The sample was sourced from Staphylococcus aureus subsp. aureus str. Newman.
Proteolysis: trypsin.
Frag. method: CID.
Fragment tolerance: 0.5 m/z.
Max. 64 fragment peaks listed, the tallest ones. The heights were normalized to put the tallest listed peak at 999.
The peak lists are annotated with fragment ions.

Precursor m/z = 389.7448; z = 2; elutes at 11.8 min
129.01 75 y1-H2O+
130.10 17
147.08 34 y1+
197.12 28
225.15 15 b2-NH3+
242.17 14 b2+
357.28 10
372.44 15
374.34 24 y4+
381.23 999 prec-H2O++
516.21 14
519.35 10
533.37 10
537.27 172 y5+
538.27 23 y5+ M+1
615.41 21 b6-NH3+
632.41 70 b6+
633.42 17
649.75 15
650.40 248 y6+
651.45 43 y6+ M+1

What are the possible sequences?
KLYGAVK
Confidence: 0.99
Other possibilities: n/a

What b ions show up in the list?
b2 and b6.